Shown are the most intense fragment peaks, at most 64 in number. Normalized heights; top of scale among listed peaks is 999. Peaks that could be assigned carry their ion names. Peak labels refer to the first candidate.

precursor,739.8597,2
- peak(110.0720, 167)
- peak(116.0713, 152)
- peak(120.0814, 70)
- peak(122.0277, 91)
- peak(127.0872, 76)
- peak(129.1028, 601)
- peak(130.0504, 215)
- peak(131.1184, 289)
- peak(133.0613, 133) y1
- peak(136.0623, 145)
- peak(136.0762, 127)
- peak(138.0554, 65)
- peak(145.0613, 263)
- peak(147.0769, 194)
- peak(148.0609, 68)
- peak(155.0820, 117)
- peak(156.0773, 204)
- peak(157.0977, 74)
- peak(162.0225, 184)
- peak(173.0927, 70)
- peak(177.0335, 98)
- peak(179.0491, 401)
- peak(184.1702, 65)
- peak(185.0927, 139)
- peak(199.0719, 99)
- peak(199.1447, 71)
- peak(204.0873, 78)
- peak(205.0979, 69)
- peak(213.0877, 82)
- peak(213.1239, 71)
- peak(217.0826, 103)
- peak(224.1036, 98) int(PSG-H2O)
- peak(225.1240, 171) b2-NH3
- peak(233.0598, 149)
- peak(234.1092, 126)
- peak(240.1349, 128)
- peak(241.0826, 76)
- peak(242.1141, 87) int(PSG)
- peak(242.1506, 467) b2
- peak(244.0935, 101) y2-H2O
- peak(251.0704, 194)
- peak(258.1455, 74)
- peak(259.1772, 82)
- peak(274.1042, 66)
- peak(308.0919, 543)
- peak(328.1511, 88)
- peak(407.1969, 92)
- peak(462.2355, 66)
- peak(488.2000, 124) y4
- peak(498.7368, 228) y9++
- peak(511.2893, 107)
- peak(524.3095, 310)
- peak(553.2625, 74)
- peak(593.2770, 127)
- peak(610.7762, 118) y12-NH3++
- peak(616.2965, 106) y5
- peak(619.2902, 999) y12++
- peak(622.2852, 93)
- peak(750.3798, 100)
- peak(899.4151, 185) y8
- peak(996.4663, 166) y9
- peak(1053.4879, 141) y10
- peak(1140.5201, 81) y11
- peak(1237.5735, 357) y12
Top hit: LQPSGPPADKPEEN
Chance of being right: 99%
PTMs: none | Elemental formula: C63H99N17O24 | Precursor mass error: -0.0 ppm | Bond coverage: 8 of 13 | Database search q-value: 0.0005 | Protein match: Splicing factor 3B subunit 5 (Sf3b5, Q923D4) | Neutral mass: 1477.705 Da

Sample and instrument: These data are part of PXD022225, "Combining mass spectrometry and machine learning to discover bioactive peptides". The sample was obtained from Mus musculus. Heat-stabilized tissue extracted with 0.5% acetic acid or 6 M urea, 10 kDa MWCO filtration, C8 StageTips, no reduction/alkylation; nano-LC C18 160 min gradient on Q Exactive/QE HF, top6 HCD DDA. The peptides went into the measurement without being digested by a protease. The method of fragmentation was HCD.